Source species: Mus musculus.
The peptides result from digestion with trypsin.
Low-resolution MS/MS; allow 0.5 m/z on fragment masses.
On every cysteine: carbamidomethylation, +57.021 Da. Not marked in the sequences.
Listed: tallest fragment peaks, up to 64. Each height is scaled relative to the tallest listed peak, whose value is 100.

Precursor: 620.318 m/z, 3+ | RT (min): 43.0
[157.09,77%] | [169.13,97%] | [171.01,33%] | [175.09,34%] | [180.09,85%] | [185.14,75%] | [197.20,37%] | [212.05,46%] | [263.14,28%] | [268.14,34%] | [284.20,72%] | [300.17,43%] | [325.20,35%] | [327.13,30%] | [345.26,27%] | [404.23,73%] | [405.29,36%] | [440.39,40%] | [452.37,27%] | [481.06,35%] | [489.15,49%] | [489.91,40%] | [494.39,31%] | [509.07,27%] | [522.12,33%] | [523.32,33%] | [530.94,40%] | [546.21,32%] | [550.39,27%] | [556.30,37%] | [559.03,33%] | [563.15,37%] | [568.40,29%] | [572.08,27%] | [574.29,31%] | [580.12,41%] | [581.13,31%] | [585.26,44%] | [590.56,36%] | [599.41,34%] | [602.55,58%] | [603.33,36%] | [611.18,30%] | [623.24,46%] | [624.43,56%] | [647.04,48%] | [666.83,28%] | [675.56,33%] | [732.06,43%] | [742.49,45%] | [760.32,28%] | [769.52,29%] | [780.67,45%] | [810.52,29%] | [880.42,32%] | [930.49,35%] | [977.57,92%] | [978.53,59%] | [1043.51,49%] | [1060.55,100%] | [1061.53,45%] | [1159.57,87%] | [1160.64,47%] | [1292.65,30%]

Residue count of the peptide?
18 residues.

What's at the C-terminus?
Lysine, written K.

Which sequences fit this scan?
LADPAVSDLPAGKGYPCK
How sure: confident, 99%

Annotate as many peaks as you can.
mz,ion
157.09,a2
185.14,b2
300.17,b3
404.23,y3
489.15,y9^2+
546.21,y10^2+
550.39,y4-NH3 or b6-NH3
624.43,y5
647.04,y12^2+ or b14^2+
732.06,y14^2+
769.52,b8
780.67,y15^2+
880.42,y8
977.57,y9
978.53,y9 iso1
1292.65,y12 or b14

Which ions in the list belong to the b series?
b2, b3 and b8.